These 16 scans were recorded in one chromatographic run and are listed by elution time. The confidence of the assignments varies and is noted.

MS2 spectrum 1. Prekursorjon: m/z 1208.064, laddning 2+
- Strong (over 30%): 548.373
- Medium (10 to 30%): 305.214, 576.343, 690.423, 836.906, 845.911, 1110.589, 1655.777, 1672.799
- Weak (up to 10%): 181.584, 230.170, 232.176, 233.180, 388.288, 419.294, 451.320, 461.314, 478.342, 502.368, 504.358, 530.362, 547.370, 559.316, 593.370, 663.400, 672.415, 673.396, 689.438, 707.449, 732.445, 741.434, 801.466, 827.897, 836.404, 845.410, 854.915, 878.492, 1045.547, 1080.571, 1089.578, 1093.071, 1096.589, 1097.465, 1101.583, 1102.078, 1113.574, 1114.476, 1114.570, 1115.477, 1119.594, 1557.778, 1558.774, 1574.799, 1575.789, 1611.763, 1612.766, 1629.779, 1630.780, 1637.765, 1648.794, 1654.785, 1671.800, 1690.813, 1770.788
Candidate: [+304.2071]-RDRS[+79.9663]ENS[+79.9663]VENTDPK[+304.2071] [90%]
Assigned peaks: 305.214 is tag ion, 451.320 is y1, 461.314 is b1, 530.362 is y2-H2O, 548.373 is y2, 559.316 is b2-NH3, 576.343 is b2, 663.400 is y3, 732.445 is b3, 801.466 is b4-H3PO4, 878.492 is y5, 1089.578 is y7-NH3

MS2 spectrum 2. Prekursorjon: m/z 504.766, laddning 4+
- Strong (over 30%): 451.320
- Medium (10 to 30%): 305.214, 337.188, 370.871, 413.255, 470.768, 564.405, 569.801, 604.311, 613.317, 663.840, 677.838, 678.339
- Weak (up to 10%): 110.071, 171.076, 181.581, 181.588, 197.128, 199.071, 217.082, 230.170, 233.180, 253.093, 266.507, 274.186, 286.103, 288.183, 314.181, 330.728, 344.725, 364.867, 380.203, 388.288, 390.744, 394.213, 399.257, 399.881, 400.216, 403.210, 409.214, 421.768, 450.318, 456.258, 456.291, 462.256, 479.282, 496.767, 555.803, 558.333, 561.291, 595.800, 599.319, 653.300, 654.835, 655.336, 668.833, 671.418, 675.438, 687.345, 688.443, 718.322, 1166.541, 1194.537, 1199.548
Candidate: [+304.2071]-RNIHDS[+79.9663]ESEIK[+304.2071] [90%]; [+304.2071]-RNIHDSES[+79.9663]EIK[+304.2071] [5%]
The fragments leave the site open.
Assigned peaks (best match): 110.071 is immonium H, 199.071 is int. ES-H2O, 217.082 is int. ES, 253.093 is int. HD, 288.183 is b2++, 305.214 is tag ion, 314.181 is b5+++, 344.725 is b3++, 390.744 is y4++, 413.255 is b4++, 451.320 is y1, 462.256 is b5-NH3++, 470.768 is b5++, 558.333 is b2-NH3, 564.405 is y2, 569.801 is b7-H3PO4++, 613.317 is b8-H3PO4++, 653.300 is b8-H2O++, 671.418 is b3-NH3, 675.438 is y3-H2O, 677.838 is b9-H3PO4++, 678.339 is b9-H3PO4++ 13C, 688.443 is b3

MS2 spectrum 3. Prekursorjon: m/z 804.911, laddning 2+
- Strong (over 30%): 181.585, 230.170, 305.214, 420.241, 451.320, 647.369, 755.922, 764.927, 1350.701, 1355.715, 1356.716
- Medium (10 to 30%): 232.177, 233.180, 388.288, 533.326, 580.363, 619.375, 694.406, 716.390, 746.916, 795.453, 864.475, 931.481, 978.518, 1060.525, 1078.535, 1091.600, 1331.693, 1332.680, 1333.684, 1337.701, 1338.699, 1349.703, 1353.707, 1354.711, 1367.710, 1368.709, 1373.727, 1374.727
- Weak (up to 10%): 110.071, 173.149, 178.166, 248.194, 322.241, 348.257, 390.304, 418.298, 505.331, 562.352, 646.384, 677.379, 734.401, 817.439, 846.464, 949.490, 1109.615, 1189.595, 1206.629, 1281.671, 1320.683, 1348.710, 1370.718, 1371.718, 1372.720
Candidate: [+304.2071]-DLNS[+79.9663]TNEK[+304.2071] [70%]; [+304.2071]-DLNST[+79.9663]NEK[+304.2071] [30%]
The fragments leave the site open.
Assigned peaks (best match): 305.214 is tag ion, 420.241 is b1, 451.320 is y1, 505.331 is a2, 533.326 is b2, 562.352 is y2-H2O, 580.363 is y2, 619.375 is a3, 647.369 is b3, 677.379 is y3-NH3, 694.406 is y3, 716.390 is b4-H3PO4, 755.922 is precursor-H3PO4++, 795.453 is y4, 817.439 is b5-H3PO4, 864.475 is y5-H3PO4, 931.481 is b6-H3PO4, 978.518 is y6-H3PO4, 1060.525 is b7-H3PO4, 1091.600 is y7-H3PO4

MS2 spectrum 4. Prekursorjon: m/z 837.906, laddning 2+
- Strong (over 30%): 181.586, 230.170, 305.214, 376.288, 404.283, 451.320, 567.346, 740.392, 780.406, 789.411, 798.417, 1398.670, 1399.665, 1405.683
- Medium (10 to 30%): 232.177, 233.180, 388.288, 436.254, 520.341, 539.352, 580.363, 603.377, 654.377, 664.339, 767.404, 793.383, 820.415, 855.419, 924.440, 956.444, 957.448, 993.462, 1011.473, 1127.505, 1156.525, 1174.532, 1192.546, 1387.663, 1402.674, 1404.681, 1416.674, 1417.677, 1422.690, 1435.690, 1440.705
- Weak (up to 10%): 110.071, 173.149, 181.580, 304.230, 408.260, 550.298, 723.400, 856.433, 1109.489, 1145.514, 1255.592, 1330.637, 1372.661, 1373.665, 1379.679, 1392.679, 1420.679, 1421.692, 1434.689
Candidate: [+304.2071]-MNNEYTS[+79.9663]K[+304.2071] [80%]; [+304.2071]-MNNEYT[+79.9663]SK[+304.2071] [5%]
The fragments leave the site open.
Assigned peaks (best match): 305.214 is tag ion, 408.260 is a1, 436.254 is b1, 451.320 is y1, 520.341 is y2-H3PO4, 550.298 is b2, 664.339 is b3, 793.383 is b4, 956.444 is b5, 993.462 is y5-H2O, 1011.473 is y5

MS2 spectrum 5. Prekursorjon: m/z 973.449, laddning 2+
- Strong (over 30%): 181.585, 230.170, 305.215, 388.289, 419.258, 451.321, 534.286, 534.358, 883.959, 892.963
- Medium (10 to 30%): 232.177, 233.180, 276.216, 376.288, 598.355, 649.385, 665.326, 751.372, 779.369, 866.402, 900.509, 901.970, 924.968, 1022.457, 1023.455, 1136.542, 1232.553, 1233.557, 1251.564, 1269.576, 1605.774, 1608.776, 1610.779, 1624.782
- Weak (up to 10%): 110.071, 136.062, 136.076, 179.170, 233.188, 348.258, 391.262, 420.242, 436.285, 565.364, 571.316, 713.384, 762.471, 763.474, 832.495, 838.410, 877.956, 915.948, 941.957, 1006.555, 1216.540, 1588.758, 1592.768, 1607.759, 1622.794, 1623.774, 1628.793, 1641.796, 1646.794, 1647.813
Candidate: [+304.2071]-NDMNSS[+79.9663]SLDM[+15.9949]K[+304.2071] [50%]; [+304.2071]-NDMNSSS[+79.9663]LDM[+15.9949]K[+304.2071] [45%]
The fragments leave the site open.
Assigned peaks (best match): 305.215 is tag ion, 391.262 is a1, 419.258 is b1, 451.321 is y1, 534.286 is b2, 534.358 is y2-CH4SO, 598.355 is y2, 649.385 is y3-CH4SO, 665.326 is b3, 713.384 is y3, 751.372 is a4, 762.471 is y4-CH4SO, 779.369 is b4, 838.410 is a5, 866.402 is b5, 1022.457 is b7-H3PO4, 1023.455 is b7-H3PO4 13C

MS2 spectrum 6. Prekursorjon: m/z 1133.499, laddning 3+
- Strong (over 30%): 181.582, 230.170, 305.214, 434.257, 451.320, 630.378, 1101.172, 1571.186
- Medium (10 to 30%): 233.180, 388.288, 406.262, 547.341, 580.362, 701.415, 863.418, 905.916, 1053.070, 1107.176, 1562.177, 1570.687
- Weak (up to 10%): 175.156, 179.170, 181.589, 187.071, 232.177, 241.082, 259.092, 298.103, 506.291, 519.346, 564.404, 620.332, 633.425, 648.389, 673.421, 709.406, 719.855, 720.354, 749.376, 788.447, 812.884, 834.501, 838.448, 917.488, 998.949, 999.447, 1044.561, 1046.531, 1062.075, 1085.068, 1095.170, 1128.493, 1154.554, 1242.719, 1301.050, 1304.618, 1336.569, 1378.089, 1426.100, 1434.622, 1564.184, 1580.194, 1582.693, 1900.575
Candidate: [+304.2071]-EITAS[+79.9663]EEEEGEGEGEREGEEEEEK[+304.2071] [95%]
Assigned peaks: 187.071 is int. EG, 241.082 is int. EE-H2O, 259.092 is int. EE, 305.214 is tag ion, 406.262 is a1, 434.257 is b1, 451.320 is y1, 519.346 is a2, 547.341 is b2, 580.362 is y2, 630.378 is b3-H2O, 648.389 is b3, 701.415 is b4-H2O, 709.406 is y3, 719.855 is y9++, 720.354 is y9++ 13C, 788.447 is b5-H3PO4, 812.884 is y11++, 838.448 is y4, 905.916 is y13++, 917.488 is b6-H3PO4, 998.949 is y15++, 999.447 is y15++ 13C, 1046.531 is b7-H3PO4, 1304.618 is b9-H3PO4

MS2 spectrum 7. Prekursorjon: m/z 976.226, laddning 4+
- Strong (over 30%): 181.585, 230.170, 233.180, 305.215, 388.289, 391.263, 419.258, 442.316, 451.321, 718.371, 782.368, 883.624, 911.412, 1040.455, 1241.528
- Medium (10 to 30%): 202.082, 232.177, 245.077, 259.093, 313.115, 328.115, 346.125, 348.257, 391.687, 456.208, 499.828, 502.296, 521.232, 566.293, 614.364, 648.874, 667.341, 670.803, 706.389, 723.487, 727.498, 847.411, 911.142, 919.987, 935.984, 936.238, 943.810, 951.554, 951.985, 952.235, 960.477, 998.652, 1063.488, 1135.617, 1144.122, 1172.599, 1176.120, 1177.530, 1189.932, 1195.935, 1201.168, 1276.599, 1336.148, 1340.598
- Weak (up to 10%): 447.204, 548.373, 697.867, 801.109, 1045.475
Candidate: [+304.2071]-NM[+15.9949]TDEESNVISM[+15.9949]SEGK[+304.2071]DS[+79.9663]NDDK[+304.2071]K[+304.2071] [98%]
Assigned peaks: 305.215 is tag ion, 328.115 is int. TDE-H2O, 346.125 is int. TDE, 391.263 is a1, 419.258 is b1, 442.316 is y2++, 451.321 is y1, 499.828 is y3++, 502.296 is b2-CH4SO, 566.293 is b2, 614.364 is y5++, 648.874 is y6-H3PO4++, 667.341 is b3, 697.867 is y6++, 706.389 is y7-H3PO4++, 718.371 is b4-CH4SO, 782.368 is b4, 847.411 is b5-CH4SO, 883.624 is y2, 911.412 is b5, 998.652 is y3, 1040.455 is b6, 1063.488 is b7-CH4SO, 1172.599 is y12-H2O++, 1176.120 is y13-H3PO4++, 1177.530 is b8-CH4SO, 1241.528 is b8, 1276.599 is b9-CH4SO, 1340.598 is b9

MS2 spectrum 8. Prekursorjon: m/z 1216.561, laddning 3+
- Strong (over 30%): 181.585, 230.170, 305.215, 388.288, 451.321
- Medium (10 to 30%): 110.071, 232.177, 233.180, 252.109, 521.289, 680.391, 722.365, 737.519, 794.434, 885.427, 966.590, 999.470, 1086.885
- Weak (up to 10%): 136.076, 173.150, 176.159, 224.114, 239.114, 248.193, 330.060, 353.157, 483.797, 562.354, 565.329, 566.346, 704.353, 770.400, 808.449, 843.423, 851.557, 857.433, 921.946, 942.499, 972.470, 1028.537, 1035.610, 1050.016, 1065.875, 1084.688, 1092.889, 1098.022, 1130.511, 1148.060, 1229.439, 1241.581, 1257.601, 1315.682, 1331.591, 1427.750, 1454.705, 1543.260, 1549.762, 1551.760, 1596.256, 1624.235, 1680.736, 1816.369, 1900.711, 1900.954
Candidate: [+304.2071]-K[+304.2071]NDS[+79.9663]FEDANDDTHNVNDSFNNDK[+304.2071] [80%]; [+304.2071]-K[+304.2071]NDSFEDANDDT[+79.9663]HNVNDSFNNDK[+304.2071] [5%]
The fragments leave the site open.
Assigned peaks (best match): 110.071 is immonium H, 305.215 is tag ion, 353.157 is int. THN, 451.321 is y1, 483.797 is b3++, 566.346 is y2, 680.391 is y3, 737.519 is b1, 794.434 is y4, 851.557 is b2, 966.590 is b3, 1028.537 is y6, 1035.610 is b4-H3PO4, 1257.601 is y8

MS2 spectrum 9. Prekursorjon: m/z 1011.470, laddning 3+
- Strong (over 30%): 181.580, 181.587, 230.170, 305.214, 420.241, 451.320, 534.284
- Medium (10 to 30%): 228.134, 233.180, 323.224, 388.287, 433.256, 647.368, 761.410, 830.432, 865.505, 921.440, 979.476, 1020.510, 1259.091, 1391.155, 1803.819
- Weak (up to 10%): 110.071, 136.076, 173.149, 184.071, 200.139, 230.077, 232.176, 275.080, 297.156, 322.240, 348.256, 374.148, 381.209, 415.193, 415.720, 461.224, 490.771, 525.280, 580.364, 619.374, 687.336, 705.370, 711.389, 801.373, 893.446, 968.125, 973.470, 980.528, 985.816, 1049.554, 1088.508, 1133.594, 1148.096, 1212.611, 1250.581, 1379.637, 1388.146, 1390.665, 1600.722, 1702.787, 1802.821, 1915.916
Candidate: [+304.2071]-NNINC[+57.0215]VITTNNC[+57.0215]YS[+79.9663]DREEK[+304.2071] [85%]; none of these [15%]
Assigned peaks: 136.076 is immonium Y, 305.214 is tag ion, 433.256 is y4++, 451.320 is y1, 490.771 is y5++, 525.280 is y6-H3PO4++, 580.364 is y2, 865.505 is y4, 980.528 is y5, 1049.554 is y6-H3PO4, 1212.611 is y7-H3PO4, 1600.722 is y10-H3PO4, 1802.821 is y12-H3PO4, 1803.819 is y12-H3PO4 13C, 1915.916 is y13-H3PO4

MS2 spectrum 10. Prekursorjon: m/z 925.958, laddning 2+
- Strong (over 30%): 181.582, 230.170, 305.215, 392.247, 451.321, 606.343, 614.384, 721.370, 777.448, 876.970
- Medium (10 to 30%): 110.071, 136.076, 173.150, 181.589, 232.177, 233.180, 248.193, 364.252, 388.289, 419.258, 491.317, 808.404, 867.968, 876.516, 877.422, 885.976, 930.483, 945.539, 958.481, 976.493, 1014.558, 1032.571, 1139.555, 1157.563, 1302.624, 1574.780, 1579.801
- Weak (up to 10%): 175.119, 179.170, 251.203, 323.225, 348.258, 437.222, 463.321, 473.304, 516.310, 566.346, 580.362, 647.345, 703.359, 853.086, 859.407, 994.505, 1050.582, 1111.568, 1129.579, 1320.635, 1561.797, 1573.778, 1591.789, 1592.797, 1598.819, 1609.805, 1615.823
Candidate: [+304.2071]-SVDDSS[+79.9663]VYYK[+304.2071] [99%]
Assigned peaks: 136.076 is immonium Y, 305.215 is tag ion, 364.252 is a1, 392.247 is b1, 451.321 is y1, 463.321 is a2, 473.304 is b2-H2O, 491.317 is b2, 606.343 is b3, 614.384 is y2, 703.359 is b4-H2O, 721.370 is b4, 777.448 is y3, 808.404 is b5, 876.516 is y4, 876.970 is precursor-H3PO4++, 877.422 is b6-H3PO4, 945.539 is y5-H3PO4, 976.493 is b7-H3PO4, 1032.571 is y6-H3PO4, 1139.555 is b8-H3PO4, 1302.624 is b9-H3PO4

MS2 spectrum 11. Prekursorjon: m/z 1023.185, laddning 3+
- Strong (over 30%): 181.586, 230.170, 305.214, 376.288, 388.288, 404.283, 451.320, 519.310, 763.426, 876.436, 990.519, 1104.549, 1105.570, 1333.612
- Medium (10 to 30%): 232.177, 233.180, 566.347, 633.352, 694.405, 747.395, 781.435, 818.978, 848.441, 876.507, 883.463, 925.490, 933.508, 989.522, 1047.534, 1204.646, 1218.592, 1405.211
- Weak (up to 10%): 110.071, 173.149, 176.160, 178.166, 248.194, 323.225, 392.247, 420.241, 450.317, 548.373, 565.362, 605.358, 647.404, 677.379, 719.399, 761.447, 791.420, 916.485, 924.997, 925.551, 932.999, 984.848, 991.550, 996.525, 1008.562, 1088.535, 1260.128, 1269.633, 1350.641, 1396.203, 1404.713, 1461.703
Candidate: [+304.2071]-VDNNEIDNDK[+304.2071]VDNIS[+79.9663]QDK[+304.2071] [99%]
Assigned peaks: 305.214 is tag ion, 376.288 is a1, 404.283 is b1, 451.320 is y1, 519.310 is b2, 566.347 is y2, 605.358 is a3, 633.352 is b3, 647.404 is int. DK[+304.2071]V, 677.379 is y3-NH3, 694.405 is y3, 719.399 is a4, 747.395 is b4, 761.447 is int. NDK[+304.2071]V, 763.426 is y4-H3PO4, 818.978 is y9-H3PO4++, 848.441 is a5, 876.436 is b5, 876.507 is y5-H3PO4, 883.463 is b10++, 925.490 is y10++, 932.999 is b11++, 933.508 is y11-H3PO4++, 989.522 is b6, 990.519 is b12++, 1047.534 is b13++, 1088.535 is y6, 1104.549 is b7, 1204.646 is y8-H3PO4, 1218.592 is b8, 1260.128 is b17-H3PO4++, 1333.612 is b9

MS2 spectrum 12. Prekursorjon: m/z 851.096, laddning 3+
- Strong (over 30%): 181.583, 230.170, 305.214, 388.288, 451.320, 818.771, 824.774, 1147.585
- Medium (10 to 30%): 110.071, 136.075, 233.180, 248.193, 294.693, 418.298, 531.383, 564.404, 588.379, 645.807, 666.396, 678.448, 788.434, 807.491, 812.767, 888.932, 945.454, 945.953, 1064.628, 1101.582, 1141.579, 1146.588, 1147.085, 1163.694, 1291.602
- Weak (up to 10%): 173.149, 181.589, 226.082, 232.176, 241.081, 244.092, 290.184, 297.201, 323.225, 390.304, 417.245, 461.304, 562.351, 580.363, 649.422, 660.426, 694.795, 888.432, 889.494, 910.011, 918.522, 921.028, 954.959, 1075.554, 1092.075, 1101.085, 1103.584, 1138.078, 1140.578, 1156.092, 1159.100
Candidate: [+42.0106]-AC[+57.0215]S[+79.9663]DK[+304.2071]REDVGSLENIK[+304.2071] [90%]
Assigned peaks: 305.214 is tag ion, 451.320 is y1, 564.404 is y2, 645.807 is b8-H3PO4++, 678.448 is y3, 694.795 is b8++, 807.491 is y4, 888.432 is b13-H3PO4++, 888.932 is b13-H3PO4++ 13C, 945.454 is b14-H3PO4++, 945.953 is b14-H3PO4++ 13C, 1064.628 is y7, 1163.694 is y8

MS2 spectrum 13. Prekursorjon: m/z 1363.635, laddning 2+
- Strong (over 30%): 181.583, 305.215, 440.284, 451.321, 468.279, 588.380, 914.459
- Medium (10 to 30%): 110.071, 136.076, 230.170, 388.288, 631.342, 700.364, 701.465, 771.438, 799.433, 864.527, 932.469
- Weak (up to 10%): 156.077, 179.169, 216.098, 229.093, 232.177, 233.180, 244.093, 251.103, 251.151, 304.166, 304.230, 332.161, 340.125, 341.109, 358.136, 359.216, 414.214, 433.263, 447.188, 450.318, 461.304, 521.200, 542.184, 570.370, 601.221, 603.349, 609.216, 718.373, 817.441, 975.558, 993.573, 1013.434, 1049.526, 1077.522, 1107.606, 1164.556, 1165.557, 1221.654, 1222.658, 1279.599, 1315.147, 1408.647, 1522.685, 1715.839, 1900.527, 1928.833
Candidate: [+304.2071]-YYSVDYS[+79.9663]NENNEYIHK[+304.2071] [60%]; [+304.2071]-YYS[+79.9663]VDYSNENNEYIHK[+304.2071] [35%]
The fragments leave the site open.
Assigned peaks (best match): 110.071 is immonium H, 136.076 is immonium Y, 216.098 is int. NE-CO, 229.093 is int. NN, 244.093 is int. NE, 251.103 is int. YS, 251.151 is int. IH, 305.215 is tag ion, 340.125 is int. NEN-H2O, 358.136 is int. NEN, 414.214 is int. YIH, 440.284 is a1, 451.321 is y1, 468.279 is b1, 521.200 is int. NNEY, 570.370 is y2-H2O, 588.380 is y2, 603.349 is a2, 631.342 is b2, 700.364 is b3-H2O, 701.465 is y3, 718.373 is b3, 799.433 is b4-H2O, 817.441 is b4, 864.527 is y4, 914.459 is b5-H2O, 932.469 is b5, 975.558 is y5-H2O, 993.573 is y5, 1077.522 is b6-H2O, 1107.606 is y6, 1164.556 is b7-H3PO4, 1165.557 is b7-H3PO4 13C, 1221.654 is y7, 1222.658 is y7 13C

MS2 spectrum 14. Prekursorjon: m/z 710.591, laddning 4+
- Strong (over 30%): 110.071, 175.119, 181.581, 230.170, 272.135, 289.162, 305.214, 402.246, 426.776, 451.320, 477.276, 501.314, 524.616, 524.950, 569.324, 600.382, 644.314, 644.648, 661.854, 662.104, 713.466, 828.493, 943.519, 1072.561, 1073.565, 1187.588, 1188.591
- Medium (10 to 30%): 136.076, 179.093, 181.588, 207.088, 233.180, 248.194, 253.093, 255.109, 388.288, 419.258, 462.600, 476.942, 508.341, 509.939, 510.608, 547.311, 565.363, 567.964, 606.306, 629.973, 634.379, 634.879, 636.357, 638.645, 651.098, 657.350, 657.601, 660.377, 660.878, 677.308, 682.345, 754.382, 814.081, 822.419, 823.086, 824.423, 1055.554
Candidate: [+304.2071]-K[+304.2071]DTS[+79.9663]DIS[+79.9663]HDEDDLVVINR [65%]; [+304.2071]-K[+304.2071]DT[+79.9663]SDIS[+79.9663]HDEDDLVVINR [30%]
The fragments leave the site open.
Assigned peaks (best match): 110.071 is immonium H, 175.119 is y1, 272.135 is y2-NH3, 289.162 is y2, 305.214 is tag ion, 402.246 is y3, 426.776 is b2++, 501.314 is y4, 569.324 is b5-H3PO4++, 600.382 is y5, 713.466 is y6, 828.493 is y7, 943.519 is y8, 1072.561 is y9, 1073.565 is y9 13C, 1187.588 is y10, 1188.591 is y10 13C

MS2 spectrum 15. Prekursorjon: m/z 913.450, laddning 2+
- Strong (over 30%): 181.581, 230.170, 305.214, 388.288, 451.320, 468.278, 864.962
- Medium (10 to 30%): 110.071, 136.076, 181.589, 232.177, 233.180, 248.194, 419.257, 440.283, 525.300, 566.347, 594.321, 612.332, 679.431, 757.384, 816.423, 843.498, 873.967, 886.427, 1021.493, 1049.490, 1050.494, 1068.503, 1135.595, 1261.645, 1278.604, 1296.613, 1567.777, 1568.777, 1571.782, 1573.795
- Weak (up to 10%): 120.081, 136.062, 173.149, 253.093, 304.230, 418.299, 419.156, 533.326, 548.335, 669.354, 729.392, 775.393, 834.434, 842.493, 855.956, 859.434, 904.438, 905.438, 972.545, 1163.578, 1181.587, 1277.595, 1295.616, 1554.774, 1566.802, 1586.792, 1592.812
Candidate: [+304.2071]-YGS[+79.9663]YEYLDK[+304.2071] [99%]
Assigned peaks: 136.076 is immonium Y, 305.214 is tag ion, 440.283 is a1, 451.320 is y1, 468.278 is b1, 525.300 is b2, 548.335 is y2-H2O, 566.347 is y2, 594.321 is b3-H3PO4, 679.431 is y3, 757.384 is b4-H3PO4, 842.493 is y4, 886.427 is b5-H3PO4, 904.438 is precursor-H2O++, 1049.490 is b6-H3PO4, 1277.595 is b8-H3PO4

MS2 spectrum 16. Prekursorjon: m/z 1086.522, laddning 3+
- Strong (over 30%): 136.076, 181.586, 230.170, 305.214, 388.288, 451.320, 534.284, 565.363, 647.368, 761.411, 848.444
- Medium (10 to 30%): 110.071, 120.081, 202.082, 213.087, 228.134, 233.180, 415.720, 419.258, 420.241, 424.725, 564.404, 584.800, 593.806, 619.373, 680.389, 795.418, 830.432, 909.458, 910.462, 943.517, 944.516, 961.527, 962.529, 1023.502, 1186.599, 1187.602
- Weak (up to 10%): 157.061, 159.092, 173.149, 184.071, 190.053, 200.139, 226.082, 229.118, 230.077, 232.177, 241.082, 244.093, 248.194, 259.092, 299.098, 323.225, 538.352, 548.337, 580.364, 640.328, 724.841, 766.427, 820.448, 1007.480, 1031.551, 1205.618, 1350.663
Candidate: [+304.2071]-DNINSLS[+79.9663]SSYILDNSNINNDDNK[+304.2071] [40%]; [+304.2071]-DNINSLSS[+79.9663]SYILDNSNINNDDNK[+304.2071] [35%]; [+304.2071]-DNINSLSSS[+79.9663]YILDNSNINNDDNK[+304.2071] [15%]; [+304.2071]-DNINSLSSSY[+79.9663]ILDNSNINNDDNK[+304.2071] [5%]
The fragments leave the site open.
Assigned peaks (best match): 136.076 is immonium Y, 184.071 is int. NS-H2O, 200.139 is int. NI-CO, 202.082 is int. NS, 228.134 is int. NI, 229.118 is int. LD, 230.077 is int. DN, 305.214 is tag ion, 420.241 is b1, 451.320 is y1, 534.284 is b2, 548.337 is y2-NH3, 565.363 is y2, 619.373 is a3, 647.368 is b3, 680.389 is y3, 761.411 is b4, 795.418 is y4, 820.448 is a5, 830.432 is b5-H2O, 848.444 is b5, 909.458 is y5, 910.462 is y5 13C, 943.517 is b6-H2O, 944.516 is b6-H2O 13C, 961.527 is b6, 962.529 is b6 13C, 1023.502 is y6

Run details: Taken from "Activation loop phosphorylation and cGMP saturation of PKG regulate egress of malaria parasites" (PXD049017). Biological source: Plasmodium falciparum 3D7. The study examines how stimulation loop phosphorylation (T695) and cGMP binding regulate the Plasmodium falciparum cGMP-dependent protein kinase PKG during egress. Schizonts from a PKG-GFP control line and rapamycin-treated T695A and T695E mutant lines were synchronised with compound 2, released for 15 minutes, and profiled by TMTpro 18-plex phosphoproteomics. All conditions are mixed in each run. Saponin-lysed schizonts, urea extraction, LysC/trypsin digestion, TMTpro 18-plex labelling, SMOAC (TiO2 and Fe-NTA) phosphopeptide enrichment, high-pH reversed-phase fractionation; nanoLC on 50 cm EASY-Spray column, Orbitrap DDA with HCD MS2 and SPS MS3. Experimental condition: strain: 3D7; material: schizonts; treatment: compound 2 for 2 h then washout for 15 min; extract: phosphopeptides (SMOAC TiO2 and Fe-NTA), high pH reversed-phase fraction; tmt mix: PKG-GFP control, pkg T695A and pkg T695E lines (rapamycin treated), 3 biological x 2 technical replicates; fraction: 4. Cleaved with trypsin. Spectra were recorded on Orbitrap Eclipse using HCD fragmentation.